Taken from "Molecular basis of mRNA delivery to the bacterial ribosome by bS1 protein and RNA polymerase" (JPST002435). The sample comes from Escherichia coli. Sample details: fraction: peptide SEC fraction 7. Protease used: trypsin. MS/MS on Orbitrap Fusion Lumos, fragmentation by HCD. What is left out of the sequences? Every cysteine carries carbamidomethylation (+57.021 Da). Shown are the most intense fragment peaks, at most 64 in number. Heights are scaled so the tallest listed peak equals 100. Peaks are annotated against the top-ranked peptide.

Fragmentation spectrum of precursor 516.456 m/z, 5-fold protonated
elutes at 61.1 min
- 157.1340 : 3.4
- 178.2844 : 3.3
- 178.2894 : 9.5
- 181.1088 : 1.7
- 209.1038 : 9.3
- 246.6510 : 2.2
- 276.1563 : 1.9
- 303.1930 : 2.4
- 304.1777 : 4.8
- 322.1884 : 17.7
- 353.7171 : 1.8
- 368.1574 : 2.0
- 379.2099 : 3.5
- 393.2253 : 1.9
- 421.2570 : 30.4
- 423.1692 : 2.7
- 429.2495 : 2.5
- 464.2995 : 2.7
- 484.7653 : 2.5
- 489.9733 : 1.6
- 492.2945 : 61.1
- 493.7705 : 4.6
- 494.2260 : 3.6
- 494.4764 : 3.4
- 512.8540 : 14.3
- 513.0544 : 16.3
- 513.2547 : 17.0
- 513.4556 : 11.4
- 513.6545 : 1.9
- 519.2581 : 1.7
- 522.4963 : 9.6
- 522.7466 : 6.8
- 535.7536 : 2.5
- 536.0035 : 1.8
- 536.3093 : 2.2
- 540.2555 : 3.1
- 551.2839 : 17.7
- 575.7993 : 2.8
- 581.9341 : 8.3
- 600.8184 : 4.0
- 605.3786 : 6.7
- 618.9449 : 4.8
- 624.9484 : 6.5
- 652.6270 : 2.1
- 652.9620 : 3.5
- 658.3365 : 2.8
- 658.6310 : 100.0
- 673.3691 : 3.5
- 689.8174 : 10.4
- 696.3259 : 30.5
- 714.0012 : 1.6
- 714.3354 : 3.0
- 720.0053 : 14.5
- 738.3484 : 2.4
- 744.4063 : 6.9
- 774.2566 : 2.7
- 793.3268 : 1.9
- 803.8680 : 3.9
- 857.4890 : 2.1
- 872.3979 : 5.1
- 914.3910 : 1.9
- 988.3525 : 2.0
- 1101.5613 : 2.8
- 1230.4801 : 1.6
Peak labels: 276.1563 -> y2, 536.3093 -> y4, 673.3691 -> y5, 744.4063 -> y6, 857.4890 -> y7, 429.2495 -> y7^2, 493.7705 -> y8^2, 1101.5613 -> y9, 551.2839 -> y9^2, 600.8184 -> y10^2, 658.3365 -> y11^2, 738.3484 -> y12^2, 803.8680 -> y13^2, 872.3979 -> y14^2, 581.9341 -> y14^3, 624.9484 -> y15^3, 658.6310 -> y16^3, 696.3259 -> y17^3, 720.0053 -> y18^3, 209.1038 -> b2, 322.1884 -> b3, 421.2570 -> b4, 492.2945 -> b5, 246.6510 -> b5^2, 605.3786 -> b6, 303.1930 -> b6^2, 353.7171 -> b7^2, 689.8174 -> b12^2, 484.7653 -> y8-H2O^2, 304.1777 -> b3-H2O, 181.1088 -> a2, 464.2995 -> a5, 512.8540 -> p-H2O^5, 513.0544 -> p-NH3^5, 368.1574 -> int TEH, 513.2547 -> p-NH3^5 isotope, 513.4556 -> p-NH3^5 2nd isotope, 513.6545 -> p-NH3^5 3rd isotope
Suggested sequence: HAIVAITEHMCDVDELAHFIEK
Confidence: 99%
Chemical formula: C113H176N30O35S2; Calculated monoisotopic mass: 2577.2356 Da; Explained intensity: 84%; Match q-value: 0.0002; Protein match: ATP-dependent 6-phosphofructokinase isozyme 1 (pfkA, P0A797); Position in protein: 216-237; Species: Escherichia coli